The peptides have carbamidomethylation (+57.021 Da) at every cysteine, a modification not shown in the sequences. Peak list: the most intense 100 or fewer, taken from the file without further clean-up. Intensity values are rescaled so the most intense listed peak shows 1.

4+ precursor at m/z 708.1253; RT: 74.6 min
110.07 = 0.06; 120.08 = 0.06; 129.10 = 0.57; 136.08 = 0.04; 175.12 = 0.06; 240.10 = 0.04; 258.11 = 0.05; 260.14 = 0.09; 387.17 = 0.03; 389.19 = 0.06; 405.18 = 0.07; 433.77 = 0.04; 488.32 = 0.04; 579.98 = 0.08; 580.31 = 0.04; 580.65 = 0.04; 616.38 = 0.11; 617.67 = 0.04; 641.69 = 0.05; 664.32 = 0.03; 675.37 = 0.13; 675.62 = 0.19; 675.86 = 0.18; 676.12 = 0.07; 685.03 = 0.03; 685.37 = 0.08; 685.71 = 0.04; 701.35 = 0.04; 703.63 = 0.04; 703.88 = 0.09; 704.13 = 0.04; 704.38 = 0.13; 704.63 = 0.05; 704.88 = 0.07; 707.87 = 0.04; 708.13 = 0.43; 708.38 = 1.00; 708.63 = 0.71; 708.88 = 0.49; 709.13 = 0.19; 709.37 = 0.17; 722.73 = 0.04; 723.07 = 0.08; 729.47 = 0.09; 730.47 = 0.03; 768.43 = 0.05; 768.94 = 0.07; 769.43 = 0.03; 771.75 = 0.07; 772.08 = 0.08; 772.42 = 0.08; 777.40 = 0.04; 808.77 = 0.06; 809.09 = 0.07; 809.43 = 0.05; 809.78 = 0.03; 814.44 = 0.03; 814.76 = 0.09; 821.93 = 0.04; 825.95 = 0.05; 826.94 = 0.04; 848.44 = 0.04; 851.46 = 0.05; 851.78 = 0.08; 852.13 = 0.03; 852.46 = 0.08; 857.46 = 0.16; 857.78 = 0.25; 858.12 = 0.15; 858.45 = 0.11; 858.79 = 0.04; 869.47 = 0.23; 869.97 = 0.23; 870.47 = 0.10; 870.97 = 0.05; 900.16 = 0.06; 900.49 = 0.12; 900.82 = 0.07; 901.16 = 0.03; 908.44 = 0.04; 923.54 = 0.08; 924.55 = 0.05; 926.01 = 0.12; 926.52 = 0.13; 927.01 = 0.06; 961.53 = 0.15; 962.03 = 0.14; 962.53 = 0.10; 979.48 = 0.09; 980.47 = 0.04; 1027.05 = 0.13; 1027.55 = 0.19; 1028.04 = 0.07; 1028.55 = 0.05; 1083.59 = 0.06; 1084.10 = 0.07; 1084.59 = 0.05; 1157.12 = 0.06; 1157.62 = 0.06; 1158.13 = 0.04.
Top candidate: MKEQFLMAISDKDQQLGHLQSLLR, probability 99%
Elemental formula: C123H205N35O37S2
Error: +1.5 ppm
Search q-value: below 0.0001
Protein match: Golgb1 protein (Golgb1, B2RWW2)
Location: 2946-2969
Organism: Mus musculus
Residues whose order the peaks leave open: D13-L16, S21-L23
Peak annotations:
110.07: imm. H
120.08: imm. F
175.12: y1
240.10: int. EQ-H2O
258.11: int. EQ
260.14: b2
387.17: int. EQF-H2O
389.19: b3
405.18: int. EQF
433.77: y7++
488.32: y4
579.98: y15+++
580.31: y15+++ isotope
580.65: y15+++ 2nd isotope
616.38: y5
617.67: y16+++
664.32: b5
675.37: y23++++
675.62: y23++++ isotope
675.86: y23++++ 2nd isotope
676.12: y23++++ 3rd isotope
685.03: y18+++
685.37: y18+++ isotope
685.71: y18+++ 2nd isotope
703.63: parent-H2O++++
703.88: parent-NH3++++
704.13: parent-NH3++++ isotope
704.38: y12++
704.88: y12++ isotope
722.73: y19+++
723.07: y19+++ isotope
729.47: y6
730.47: y6 isotope
768.43: y13++
768.94: y13++ isotope
769.43: y13++ 2nd isotope
771.75: y20+++
772.08: y20+++ isotope
772.42: y20+++ 2nd isotope
777.40: b6
814.44: y21+++
825.95: y14++
857.46: y22+++
857.78: y22+++ isotope
858.12: y22+++ 2nd isotope
858.45: y22+++ 3rd isotope
869.47: y15++
869.97: y15++ isotope
870.47: y15++ 2nd isotope
870.97: y15++ 3rd isotope
900.16: y23+++
900.49: y23+++ isotope
900.82: y23+++ 2nd isotope
901.16: y23+++ 3rd isotope
908.44: b7
923.54: y8
924.55: y8 isotope
926.01: y16++
926.52: y16++ isotope
927.01: y16++ 2nd isotope
961.53: y17++
962.03: y17++ isotope
962.53: y17++ 2nd isotope
979.48: b8
980.47: b8 isotope
1027.05: y18++
1027.55: y18++ isotope
1028.04: y18++ 2nd isotope
1083.59: y19++
1084.10: y19++ isotope
1157.12: y20++
1157.62: y20++ isotope
1158.13: y20++ 2nd isotope

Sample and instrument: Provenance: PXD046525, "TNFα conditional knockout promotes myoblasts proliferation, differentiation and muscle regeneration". The sample originates from Mus musculus. Recorded for this sample: material: primary myoblasts; genotype: floxed control (Tnf flox); time: 2 days differentiation; extract: nuclear protein fraction. Digestion of the proteins employed trypsin. Which instrument and fragmentation? Orbitrap Exploris 480 and HCD.